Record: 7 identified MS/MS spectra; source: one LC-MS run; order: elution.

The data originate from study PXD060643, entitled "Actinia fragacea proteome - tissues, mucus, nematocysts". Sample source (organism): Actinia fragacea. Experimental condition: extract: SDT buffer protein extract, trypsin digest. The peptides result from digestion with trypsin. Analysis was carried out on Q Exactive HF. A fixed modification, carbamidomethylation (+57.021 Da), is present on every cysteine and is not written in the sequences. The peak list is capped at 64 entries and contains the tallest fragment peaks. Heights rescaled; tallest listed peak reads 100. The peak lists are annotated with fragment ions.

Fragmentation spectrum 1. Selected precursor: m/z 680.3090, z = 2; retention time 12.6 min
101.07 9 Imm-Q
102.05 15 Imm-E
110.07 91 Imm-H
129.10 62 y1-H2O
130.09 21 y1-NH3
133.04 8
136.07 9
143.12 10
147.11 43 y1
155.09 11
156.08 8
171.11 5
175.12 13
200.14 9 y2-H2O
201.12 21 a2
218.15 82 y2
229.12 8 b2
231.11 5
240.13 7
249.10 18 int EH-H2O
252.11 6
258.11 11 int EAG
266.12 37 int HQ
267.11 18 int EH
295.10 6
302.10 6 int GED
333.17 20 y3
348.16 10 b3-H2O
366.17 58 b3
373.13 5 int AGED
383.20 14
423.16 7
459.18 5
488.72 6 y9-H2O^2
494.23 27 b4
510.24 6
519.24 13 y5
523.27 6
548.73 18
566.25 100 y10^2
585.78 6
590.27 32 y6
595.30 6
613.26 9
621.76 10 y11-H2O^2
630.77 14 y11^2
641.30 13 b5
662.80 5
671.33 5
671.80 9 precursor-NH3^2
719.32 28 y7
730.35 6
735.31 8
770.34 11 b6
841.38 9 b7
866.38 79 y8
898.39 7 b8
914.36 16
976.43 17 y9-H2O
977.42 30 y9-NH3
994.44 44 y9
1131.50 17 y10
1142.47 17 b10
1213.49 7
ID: VEHQFEAGEDAK - confident, 99%
Modifications: none | Error: -5.0 ppm | Bonds covered: 11 of 11

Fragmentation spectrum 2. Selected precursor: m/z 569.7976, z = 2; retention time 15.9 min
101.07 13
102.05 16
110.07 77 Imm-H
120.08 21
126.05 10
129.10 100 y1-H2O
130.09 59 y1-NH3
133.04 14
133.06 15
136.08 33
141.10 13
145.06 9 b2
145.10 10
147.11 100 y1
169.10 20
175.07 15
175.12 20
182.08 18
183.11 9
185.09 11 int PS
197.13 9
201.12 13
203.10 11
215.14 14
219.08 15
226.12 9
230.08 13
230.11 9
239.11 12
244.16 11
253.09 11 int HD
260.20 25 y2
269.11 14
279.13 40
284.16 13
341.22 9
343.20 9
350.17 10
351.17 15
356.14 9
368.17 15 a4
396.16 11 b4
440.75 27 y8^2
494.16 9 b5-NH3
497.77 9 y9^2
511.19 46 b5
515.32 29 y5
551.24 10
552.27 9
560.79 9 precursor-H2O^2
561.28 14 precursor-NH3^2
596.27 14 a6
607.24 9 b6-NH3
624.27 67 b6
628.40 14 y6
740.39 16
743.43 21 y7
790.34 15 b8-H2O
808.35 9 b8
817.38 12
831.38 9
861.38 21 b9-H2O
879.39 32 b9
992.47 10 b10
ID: SGNHDLPSAIK - confident, 99%
Modifications: none | Error: +2.5 ppm | Bonds covered: 8 of 10

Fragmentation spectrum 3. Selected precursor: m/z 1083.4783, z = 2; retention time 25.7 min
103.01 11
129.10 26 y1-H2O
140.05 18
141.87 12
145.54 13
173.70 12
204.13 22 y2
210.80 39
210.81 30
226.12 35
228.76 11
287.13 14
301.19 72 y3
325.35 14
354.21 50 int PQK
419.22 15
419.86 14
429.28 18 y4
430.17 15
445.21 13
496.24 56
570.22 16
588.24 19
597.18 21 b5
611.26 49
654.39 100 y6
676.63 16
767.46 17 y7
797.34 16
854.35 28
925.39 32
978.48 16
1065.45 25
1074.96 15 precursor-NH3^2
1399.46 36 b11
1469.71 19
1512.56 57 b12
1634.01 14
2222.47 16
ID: DNDDHTYSCQYLPQKPGK - fairly confident, 90%
Modifications: only the fixed ones | Error: -2.9 ppm | Bonds covered: 6 of 17

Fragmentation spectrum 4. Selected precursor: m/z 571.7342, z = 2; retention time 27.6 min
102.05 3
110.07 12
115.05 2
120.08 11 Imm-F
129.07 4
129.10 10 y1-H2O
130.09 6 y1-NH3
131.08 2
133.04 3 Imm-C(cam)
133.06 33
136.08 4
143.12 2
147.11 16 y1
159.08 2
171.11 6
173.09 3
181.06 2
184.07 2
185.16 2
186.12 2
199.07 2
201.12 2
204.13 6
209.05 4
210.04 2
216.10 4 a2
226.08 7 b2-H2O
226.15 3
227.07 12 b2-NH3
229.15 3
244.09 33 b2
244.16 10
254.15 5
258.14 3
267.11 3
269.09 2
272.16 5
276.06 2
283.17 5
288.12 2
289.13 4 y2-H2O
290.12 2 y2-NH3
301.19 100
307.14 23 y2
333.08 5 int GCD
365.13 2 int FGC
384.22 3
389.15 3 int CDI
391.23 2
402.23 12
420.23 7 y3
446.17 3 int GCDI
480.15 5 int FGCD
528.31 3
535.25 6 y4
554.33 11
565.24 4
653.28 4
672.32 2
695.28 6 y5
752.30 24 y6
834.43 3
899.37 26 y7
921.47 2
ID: DQFGCDICK - confident, 99%
Modifications: only the fixed ones | Error: +0.5 ppm | Bonds covered: 7 of 8

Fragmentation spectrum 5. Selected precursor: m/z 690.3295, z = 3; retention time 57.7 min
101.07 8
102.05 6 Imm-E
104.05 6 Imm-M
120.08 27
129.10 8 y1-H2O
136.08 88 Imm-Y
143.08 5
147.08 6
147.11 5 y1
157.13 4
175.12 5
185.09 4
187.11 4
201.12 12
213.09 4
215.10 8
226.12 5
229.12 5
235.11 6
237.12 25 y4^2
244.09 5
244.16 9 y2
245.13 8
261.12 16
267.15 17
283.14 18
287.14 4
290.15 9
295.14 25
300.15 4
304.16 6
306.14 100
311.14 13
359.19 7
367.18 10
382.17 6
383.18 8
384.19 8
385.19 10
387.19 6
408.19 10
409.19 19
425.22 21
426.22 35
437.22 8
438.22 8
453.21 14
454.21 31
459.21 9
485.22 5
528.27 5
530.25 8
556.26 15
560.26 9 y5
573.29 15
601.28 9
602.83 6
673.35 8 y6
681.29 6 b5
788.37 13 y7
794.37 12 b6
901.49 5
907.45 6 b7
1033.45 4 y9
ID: KEMYEILENMDLSDNPK - fairly confident, 90%
Modifications: none | Error: +8.4 ppm | Bonds covered: 10 of 16

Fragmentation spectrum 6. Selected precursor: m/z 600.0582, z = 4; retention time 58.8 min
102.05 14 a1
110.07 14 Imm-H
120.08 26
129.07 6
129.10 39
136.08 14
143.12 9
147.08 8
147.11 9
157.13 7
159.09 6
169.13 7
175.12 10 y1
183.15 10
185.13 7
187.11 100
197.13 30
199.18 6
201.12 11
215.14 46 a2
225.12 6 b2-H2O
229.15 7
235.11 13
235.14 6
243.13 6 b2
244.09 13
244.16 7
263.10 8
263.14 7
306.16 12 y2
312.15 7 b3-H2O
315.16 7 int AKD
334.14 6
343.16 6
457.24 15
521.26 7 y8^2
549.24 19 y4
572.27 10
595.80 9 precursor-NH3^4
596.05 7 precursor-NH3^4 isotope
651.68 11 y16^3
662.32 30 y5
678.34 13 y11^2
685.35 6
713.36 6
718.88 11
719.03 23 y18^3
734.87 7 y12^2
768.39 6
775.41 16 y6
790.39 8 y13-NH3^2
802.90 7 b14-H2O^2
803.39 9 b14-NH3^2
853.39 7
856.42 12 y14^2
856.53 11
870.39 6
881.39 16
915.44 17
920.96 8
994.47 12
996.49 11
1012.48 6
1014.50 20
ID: EISDLKDQLAKDEHLLNEMR - confident, 99%
Modifications: none | Error: +1.3 ppm | Bonds covered: 11 of 19

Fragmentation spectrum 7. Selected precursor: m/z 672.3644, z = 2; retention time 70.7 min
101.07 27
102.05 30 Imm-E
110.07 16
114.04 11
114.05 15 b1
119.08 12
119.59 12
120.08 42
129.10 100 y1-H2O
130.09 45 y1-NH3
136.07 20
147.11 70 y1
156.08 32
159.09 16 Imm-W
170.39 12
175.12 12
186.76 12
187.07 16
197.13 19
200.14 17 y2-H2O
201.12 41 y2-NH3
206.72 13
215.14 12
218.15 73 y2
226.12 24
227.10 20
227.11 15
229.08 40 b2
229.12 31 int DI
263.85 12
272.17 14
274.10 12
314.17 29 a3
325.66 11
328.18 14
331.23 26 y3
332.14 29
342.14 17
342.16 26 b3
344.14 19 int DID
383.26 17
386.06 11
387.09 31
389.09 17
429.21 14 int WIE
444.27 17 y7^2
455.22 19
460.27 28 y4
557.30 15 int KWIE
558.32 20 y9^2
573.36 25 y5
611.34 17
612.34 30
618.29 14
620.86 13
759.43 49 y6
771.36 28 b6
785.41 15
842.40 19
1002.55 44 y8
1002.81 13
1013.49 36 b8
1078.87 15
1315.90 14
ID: [Acetyl]-ADIDKWIEIAK - confident, 99%
Modifications: acetylation on the N-terminus | Error: +0.7 ppm | Bonds covered: 10 of 10